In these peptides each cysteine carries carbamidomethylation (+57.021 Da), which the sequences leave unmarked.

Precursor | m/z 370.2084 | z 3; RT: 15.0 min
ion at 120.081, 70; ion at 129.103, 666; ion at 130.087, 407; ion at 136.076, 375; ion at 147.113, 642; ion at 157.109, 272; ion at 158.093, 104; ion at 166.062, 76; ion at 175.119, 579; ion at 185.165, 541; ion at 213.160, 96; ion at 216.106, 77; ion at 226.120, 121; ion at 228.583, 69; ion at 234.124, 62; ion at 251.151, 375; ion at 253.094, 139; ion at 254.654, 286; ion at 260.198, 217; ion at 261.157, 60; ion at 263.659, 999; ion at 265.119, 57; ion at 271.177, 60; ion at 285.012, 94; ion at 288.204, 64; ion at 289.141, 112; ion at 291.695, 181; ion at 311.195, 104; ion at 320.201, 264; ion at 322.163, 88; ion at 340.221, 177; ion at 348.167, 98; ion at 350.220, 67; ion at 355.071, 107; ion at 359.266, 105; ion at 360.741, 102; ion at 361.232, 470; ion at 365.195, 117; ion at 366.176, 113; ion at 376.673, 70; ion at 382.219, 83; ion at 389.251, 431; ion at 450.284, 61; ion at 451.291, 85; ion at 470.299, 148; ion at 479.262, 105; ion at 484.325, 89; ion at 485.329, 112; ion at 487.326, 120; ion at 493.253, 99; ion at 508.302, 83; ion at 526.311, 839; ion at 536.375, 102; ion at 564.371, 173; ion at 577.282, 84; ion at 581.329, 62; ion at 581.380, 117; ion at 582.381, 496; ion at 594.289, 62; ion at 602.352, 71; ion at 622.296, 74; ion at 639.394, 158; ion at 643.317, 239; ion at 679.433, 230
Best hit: LHNQEQVIK
Reliability: 99%
Modified residues: none | Chemical formula: C48H81N15O15 | Error: -0.3 ppm | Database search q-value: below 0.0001 | Protein: CDK5 regulatory subunit-associated protein 2 (CDK5RAP2, Q96SN8) | Protein positions: 472-480 | Stretches of unproven order: L1-H2
Ions assigned:
mz,ion
129.103,y1-H2O
130.087,y1-NH3
147.113,y1
251.151,b2
260.198,y2
348.167,b3-NH3
359.266,y3
365.195,b3
470.299,y4-NH3
487.326,y4
493.253,b4
622.296,b5

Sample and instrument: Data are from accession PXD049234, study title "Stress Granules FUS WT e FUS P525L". Sample origin: Homo sapiens. The study characterises the protein content of stress granules in a neural human cell model carrying wild-type FUS or the ALS-linked FUS P525L mutant. Stress granules induced by arsenite were immunoprecipitated through GFP-tagged G3BP1, with beads-only controls, in triplicate. Sample conditions: material: stress granule immunoprecipitate; genotype: FUS wild type; treatment: anti-GFP pull-down (GFP-G3BP1); stress: sodium arsenite 0.5 mM. Protease: trypsin. Run on Orbitrap Exploris 480, fragmented with HCD.